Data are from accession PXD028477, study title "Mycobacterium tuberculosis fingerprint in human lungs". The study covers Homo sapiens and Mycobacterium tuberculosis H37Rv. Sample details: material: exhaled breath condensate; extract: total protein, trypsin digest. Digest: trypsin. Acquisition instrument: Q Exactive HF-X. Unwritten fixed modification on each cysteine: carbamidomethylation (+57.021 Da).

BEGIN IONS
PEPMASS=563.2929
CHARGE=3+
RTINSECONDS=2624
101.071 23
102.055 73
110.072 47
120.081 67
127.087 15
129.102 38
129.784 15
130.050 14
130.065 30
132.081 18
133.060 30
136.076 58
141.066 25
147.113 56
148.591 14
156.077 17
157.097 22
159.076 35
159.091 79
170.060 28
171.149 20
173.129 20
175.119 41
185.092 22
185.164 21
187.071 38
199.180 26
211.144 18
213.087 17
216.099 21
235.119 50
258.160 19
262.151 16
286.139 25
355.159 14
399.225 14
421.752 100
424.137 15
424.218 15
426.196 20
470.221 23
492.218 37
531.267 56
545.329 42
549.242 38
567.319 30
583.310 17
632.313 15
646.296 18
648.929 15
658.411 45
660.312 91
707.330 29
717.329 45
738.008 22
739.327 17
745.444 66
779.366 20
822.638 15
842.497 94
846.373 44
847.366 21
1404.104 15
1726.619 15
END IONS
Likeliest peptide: ADPHAGPAEPSIGDLIK
Confidence in the match: 0.99
PTMs: none; Error: -0.5 ppm; Matched intensity: 47%; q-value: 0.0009; Protein's organism: Mycobacterium tuberculosis; Precursor neutral mass: 1686.857 Da; Order not shown by the fragments: A1-D2, P3-A5, G13-I16
Fragment assignments:
102.055	immonium E
110.072	immonium H
129.102	y1-H2O
147.113	y1
159.076	a2
187.071	b2
286.139	int IGD
355.159	int GPAE
399.225	int IGDL
421.752	y8++
470.221	int PSIGD
492.218	b5
531.267	int PHAGPA
545.329	y5
549.242	b6
583.310	int PSIGDL
646.296	b7
658.411	y6
717.329	b8
745.444	y7
842.497	y8
846.373	b9